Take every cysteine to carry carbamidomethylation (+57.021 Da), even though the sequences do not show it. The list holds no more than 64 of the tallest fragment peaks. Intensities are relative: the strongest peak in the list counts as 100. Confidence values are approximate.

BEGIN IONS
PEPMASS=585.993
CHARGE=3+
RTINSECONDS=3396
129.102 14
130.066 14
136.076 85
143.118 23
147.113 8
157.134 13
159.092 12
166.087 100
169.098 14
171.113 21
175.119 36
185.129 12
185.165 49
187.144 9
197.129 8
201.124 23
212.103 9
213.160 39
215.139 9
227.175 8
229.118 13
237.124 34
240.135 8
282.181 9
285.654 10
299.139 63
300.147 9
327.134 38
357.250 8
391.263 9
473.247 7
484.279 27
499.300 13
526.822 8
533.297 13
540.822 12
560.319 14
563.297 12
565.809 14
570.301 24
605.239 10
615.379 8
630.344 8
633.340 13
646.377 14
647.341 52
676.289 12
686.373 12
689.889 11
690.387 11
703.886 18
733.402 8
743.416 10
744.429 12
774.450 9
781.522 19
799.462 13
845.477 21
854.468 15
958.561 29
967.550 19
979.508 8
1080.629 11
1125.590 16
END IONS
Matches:
  YYIGGLLHHAPALLAF (likely)
Peak assignments:
imm. Y: 136.076
y1: 166.087
y2: 237.124
int APA: 240.135
int PAL: 282.181
a2: 299.139
b2: 327.134
b10++: 563.297
b12++: 647.341
b13++: 703.886
b10: 1125.590

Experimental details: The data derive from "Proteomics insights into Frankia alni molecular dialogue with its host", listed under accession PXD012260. Origin (species): Frankia alni ACN14a. Recorded for this sample: strain: ACN14a. The enzyme used for digestion was trypsin. Mass spectrometer used: Q Exactive.